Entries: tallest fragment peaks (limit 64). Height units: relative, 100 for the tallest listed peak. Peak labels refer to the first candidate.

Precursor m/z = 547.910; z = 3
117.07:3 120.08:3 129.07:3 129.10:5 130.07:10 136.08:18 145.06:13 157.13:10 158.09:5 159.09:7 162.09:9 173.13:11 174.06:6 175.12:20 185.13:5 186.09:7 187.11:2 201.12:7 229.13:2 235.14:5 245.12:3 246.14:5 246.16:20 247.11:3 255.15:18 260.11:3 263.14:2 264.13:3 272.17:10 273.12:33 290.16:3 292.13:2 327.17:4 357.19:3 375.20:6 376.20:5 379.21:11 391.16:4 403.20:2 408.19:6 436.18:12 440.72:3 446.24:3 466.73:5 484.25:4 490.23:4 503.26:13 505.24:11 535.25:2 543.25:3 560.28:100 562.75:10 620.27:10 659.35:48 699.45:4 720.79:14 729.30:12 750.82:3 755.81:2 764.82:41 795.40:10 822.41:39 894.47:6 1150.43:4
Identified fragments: 175.12 [y1], 379.21 [y3], 376.20 [y6++], 440.72 [y7++], 505.24 [y8++], 562.75 [y9++], 620.27 [y10++], 729.30 [y11++], 764.82 [y12++], 185.13 [b2], 403.20 [b3], 158.09 [y1-NH3], 720.79 [y11-NH3++], 755.81 [y12-H2O++], 157.13 [a2], 375.20 [a3], 120.08 [imm. F], 159.09 [imm. W]
Leading candidate: IAW(+31.99)DDEETRDGFR, strong, 90%
Chemical formula: C69H100N20O27; Calculated mass: 1640.7067 Da; Matched intensity: 27%; Backbone bonds with an ion: 9 of 12; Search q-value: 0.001; Source protein: Propionyl-CoA carboxylase alpha chain, mitochondrial (PCCA, P05165); Residues: 231-243; Precursor neutral mass: 1640.708 Da; Residues whose order the peaks leave open: T8-D10, G11-F12

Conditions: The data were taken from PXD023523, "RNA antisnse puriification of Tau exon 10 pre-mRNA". Source organism: Homo sapiens. Conditions of this sample: strain: SH-SY5Y; material: cells; genotype: stably expressing Tau minigene; treatment: GAPDH mRNA probe pull-down (control); extract: RNA antisense purification after UV crosslinking. The protease used was trypsin. The measurements used Q Exactive HF as the mass spectrometer and HCD for fragmentation.